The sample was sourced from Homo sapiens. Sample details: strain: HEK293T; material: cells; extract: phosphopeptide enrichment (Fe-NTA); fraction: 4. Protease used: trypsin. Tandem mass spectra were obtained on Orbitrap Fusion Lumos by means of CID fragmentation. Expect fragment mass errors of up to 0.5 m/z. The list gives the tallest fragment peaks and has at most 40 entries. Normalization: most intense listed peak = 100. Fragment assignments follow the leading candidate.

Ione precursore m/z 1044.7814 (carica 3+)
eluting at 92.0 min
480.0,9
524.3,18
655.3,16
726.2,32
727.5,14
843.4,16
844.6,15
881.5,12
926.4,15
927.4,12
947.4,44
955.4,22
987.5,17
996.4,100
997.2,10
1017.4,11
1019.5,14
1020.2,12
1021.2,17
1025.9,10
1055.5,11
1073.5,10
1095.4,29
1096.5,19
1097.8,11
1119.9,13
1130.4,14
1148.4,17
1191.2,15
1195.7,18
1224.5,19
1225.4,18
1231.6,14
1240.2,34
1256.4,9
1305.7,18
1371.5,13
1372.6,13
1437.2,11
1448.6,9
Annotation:
524.3	y4
655.3	y5
726.2	y6
843.4	b13++
881.5	y15++
926.4	y8
1019.5	y17++
1095.4	b8
1096.5	b8 isotope
1119.9	y19++
1224.5	b9
1225.4	b9 isotope
1371.5	b10
1372.6	b10 isotope
Peptide: [+229.1629]-SEQSSM[+15.9949]SIEFGQES[+79.9663]PEQSLAMDFSR (0.80) / [+229.1629]-SEQSSM[+15.9949]SIEFGQESPEQS[+79.9663]LAMDFSR (0.05)
The site of the modification is ambiguous.
Organism: Homo sapiens